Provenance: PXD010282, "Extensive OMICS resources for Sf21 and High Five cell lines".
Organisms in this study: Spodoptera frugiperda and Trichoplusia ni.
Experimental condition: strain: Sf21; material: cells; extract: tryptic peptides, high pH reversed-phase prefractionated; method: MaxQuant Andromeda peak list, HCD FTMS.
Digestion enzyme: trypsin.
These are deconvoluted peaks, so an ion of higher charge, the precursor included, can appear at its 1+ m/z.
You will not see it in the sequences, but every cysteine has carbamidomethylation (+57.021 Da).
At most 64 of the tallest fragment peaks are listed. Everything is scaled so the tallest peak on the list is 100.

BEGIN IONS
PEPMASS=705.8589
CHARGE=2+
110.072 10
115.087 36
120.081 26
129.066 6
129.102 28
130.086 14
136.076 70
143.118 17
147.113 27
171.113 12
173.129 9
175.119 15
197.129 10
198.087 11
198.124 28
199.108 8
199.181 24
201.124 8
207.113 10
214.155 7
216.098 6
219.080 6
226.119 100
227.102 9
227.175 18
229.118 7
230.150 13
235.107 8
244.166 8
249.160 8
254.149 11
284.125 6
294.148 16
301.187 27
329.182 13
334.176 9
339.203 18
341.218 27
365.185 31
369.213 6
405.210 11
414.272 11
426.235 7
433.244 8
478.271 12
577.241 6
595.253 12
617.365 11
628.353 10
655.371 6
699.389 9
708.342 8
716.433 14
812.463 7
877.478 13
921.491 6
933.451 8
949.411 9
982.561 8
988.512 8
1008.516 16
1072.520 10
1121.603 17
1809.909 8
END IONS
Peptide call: PQLSSCFLIAM(ox)K (prob. 99%)
Mods: oxidation on M11; Calculated monoisotopic mass: 1409.7047 Da; Neutral mass: 1409.703 Da; Order taken from the database: P1-Q2, S5-L8
Peaks accounted for: 147.113 y1, 294.148 y2, 365.185 y3, 478.271 y4, 1072.520 y9, 226.119 b2, 339.203 b3, 426.235 b4, 933.451 b8, 129.102 y1-H2O, 130.086 y1-NH3, 230.150 y2-CH4SO, 301.187 y3-CH4SO, 414.272 y4-CH4SO, 921.491 y8-CH4SO, 1008.516 y9-CH4SO, 1121.603 y10-CH4SO, 198.124 a2, 329.182 internal-QLS, 120.081 F immonium